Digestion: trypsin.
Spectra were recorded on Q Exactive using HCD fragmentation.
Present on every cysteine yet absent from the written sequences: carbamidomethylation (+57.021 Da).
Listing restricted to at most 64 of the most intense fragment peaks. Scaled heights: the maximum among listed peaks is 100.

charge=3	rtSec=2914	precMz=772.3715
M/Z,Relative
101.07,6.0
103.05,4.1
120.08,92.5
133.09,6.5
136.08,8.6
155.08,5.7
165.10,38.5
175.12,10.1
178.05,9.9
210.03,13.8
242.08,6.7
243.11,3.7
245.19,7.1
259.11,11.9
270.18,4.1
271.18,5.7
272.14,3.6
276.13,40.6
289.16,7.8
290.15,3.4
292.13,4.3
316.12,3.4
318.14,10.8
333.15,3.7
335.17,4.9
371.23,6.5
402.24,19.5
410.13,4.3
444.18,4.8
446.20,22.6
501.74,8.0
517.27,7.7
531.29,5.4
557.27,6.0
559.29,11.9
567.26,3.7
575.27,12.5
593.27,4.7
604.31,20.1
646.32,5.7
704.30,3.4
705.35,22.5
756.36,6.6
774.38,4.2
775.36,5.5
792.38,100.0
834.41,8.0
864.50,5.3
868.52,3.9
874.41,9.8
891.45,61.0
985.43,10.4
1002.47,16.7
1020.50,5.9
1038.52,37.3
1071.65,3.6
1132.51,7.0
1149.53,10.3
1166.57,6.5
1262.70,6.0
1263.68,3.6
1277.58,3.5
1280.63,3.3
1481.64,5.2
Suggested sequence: FQPGYQLSNNQFVSTSDINR, probability 99%
Mods: none
Intensity explained: 72%
Measured neutral mass: 2314.093 Da
Order not fixed by the main ion series: F1-Q2, P3-Y5, Q6-L7, S8-N9
Marked peaks: y7 792.38, F immonium 120.08, y8 891.45, b2 276.13, y9 1038.52, internal QPGY 446.20, y6 705.35, y5 604.31, y3 402.24, b2-NH3 259.11, internal PGYQL 559.29, internal PGY 318.14, b10 1149.53, y1 175.12, Y immonium 136.08, b7 834.41, y2 289.16, y4 517.27, b10-NH3 1132.51, y10 1166.57, Q immonium 101.07, y18^2 1020.50, internal PG 155.08, internal PGYQLS 646.32, y7-NH3 775.36, internal SNNQ 444.18, b5 593.27, internal YQ 292.13, y7-H2O 774.38, internal NQ 243.11, y2-NH3 272.14, b6-NH3 704.30, internal SNN 316.12, y11 1280.63